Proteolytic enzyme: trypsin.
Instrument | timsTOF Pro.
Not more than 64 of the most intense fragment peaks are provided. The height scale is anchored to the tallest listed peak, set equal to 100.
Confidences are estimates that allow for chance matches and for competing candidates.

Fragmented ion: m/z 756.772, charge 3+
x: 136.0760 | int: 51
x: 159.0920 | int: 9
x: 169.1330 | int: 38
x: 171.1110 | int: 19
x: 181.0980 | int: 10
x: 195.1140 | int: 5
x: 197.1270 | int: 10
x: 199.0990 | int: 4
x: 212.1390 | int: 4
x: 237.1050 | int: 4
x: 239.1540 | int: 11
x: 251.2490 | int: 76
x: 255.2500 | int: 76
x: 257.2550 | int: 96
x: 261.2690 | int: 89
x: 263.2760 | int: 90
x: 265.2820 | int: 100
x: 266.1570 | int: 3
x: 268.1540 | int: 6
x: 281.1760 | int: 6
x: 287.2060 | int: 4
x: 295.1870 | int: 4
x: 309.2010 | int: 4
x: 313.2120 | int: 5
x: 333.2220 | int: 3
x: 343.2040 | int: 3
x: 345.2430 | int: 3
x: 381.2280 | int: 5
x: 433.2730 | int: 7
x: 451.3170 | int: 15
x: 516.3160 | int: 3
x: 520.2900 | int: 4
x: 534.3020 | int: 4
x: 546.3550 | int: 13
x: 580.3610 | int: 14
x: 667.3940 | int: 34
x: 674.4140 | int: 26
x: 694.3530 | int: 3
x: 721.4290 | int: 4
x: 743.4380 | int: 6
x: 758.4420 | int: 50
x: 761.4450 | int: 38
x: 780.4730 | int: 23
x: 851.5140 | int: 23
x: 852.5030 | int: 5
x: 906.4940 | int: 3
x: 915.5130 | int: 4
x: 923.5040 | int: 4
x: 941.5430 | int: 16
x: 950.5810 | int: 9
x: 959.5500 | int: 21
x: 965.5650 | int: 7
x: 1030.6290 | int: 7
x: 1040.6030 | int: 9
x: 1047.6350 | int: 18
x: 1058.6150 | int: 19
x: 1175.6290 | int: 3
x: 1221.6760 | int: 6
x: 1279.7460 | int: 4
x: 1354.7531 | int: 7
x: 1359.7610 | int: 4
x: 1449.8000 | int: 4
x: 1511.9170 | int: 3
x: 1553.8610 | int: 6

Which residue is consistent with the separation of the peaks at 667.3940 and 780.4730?
Peak-to-peak difference 113.0790; matches leucine or isoleucine (L/I), residue mass 113.0841.

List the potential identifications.
[+304.2071]-QLQSPTVYPVALSEK[+304.2071]
P(correct): 99%

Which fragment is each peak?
[(451.3170, "y1"), (580.3610, "y2"), (667.3940, "y3"), (780.4730, "y4"), (851.5140, "y5"), (950.5810, "y6"), (1047.6350, "y7"), (433.2730, "b1"), (546.3550, "b2"), (674.4140, "b3"), (761.4450, "b4"), (959.5500, "b6"), (1058.6150, "b7"), (1221.6760, "b8"), (743.4380, "b4-H2O"), (941.5430, "b6-H2O"), (1040.6030, "b7-H2O"), (136.0760, "Y immonium")]